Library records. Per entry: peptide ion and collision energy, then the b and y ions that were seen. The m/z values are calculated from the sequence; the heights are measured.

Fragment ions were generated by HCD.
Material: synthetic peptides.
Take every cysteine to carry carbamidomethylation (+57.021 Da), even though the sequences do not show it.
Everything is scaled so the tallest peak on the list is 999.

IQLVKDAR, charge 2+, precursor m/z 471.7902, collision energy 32
175.119	68	y1
242.150	582	b2
245.143	21	y4^2
246.156	878	y2
294.677	26	y5^2
351.219	104	y6^2
355.234	173	b3
361.183	97	y3
415.248	168	y7^2
489.278	264	y4
588.346	424	y5
697.424	89	b6
701.430	999	y6
829.489	123	y7

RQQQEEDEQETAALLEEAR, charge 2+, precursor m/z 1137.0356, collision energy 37
175.119	675	y1
246.156	947	y2
285.167	158	b2
375.199	393	y3
413.226	115	b3
504.241	150	y4
541.284	128	b4
586.252	64	b9^2
617.325	179	y5
650.774	113	b10^2
670.327	184	b5
701.297	115	b11^2
730.409	127	y6
772.335	91	b13^2
799.369	275	b6
801.446	160	y7
872.484	147	y8
914.396	999	b7
973.531	291	y9
1043.439	259	b8
1102.574	106	y10
1171.497	92	b9
1230.632	177	y11
1300.540	193	b10
1359.675	573	y12
1401.588	53	b11
1472.625	66	b12
1474.702	188	y13
1543.662	174	b13
1603.745	86	y14
1656.746	70	b14
1732.787	53	y15
1898.873	85	b16
1988.904	30	y17

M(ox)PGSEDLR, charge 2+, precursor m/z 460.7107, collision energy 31
175.119	91	y1
245.095	106	b2
288.203	999	y2
302.117	17	b3
387.193	306	y7^2
389.149	9	b4
403.230	190	y3
532.273	82	y4
619.305	138	y5
633.218	69	b6
676.326	484	y6
773.379	406	y7

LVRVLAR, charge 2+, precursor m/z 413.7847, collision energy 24
175.119	999	y1
213.160	213	b2
246.156	69	y2
307.708	103	y5^2
357.243	79	y6^2
359.240	106	y3
369.261	181	b3
458.309	399	y4
468.329	50	b4
581.413	224	b5
614.410	21	y5
652.450	648	b6